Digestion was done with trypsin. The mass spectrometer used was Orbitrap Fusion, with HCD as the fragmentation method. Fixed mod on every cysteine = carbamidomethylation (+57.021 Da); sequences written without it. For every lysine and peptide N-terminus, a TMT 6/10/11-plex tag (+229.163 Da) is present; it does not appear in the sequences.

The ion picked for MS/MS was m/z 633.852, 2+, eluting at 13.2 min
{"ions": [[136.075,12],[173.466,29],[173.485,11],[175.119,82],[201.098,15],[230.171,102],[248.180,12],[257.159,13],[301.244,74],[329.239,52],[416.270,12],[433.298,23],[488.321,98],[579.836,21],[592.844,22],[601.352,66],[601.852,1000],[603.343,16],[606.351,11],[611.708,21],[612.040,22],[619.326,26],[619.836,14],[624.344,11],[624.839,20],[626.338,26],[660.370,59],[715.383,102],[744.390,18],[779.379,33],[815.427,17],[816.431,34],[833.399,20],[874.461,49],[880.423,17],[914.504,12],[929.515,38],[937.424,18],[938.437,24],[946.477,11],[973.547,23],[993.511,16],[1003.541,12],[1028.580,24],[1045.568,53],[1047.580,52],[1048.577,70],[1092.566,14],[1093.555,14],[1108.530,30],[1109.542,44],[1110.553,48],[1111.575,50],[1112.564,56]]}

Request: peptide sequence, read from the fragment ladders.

The precursor is at m/z 633.852, its charge is 2+, and its neutral mass is 1265.689 Da.

With water plus a proton (19.018) as the starting point, the y ladder from the C-terminus reads:
y1 175.119: +156.101 = R
y? 488.321: +313.202 = a stretch of undetermined residues
y? 603.343: +115.022 = D
Between the last y ion and the whole peptide (MH+): 663.35 = a stretch of undetermined residues

Beginning at a proton (1.007), read the b ions from the N-terminus:
b1 329.239: +328.232 = V with the terminal +229.16
b2 416.270: +87.031 = S
b? 779.379: +363.109 = a stretch of undetermined residues
b? 880.423: +101.044 = T
b? 993.511: +113.088 = L/I
b? 1092.566: +99.055 = V
How far from the last b ion to MH+ minus water? 156.12 = R

Between the cleavages of b 416.270 and y 603.343, by the precursor mass: 248.09 = a gap, perhaps M(+15.99) + T

What the steps support is VS[248.09 Da]DTLVR; they leave the rest open. Each L may be isoleucine.

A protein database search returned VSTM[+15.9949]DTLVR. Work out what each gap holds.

TM[+15.9949] accounts for the 248.09 gap (calc. 248.083).
Calculated mass 1265.685 Da; observed 1265.689 Da.

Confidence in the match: high, 99%
Peak identities:
175.119	y1
488.321	y4
603.343	y5
329.239	b1
416.270	b2
779.379	b5
880.423	b6
993.511	b7
1092.566	b8
257.159	y2-NH3
874.461	y8-CH4SO
715.383	b5-CH4SO
816.431	b6-CH4SO
929.515	b7-CH4SO
1028.580	b8-CH4SO
301.244	a1
601.852	prec-CH4SO²⁺
624.839	prec-H2O²⁺
230.171	cleaved tag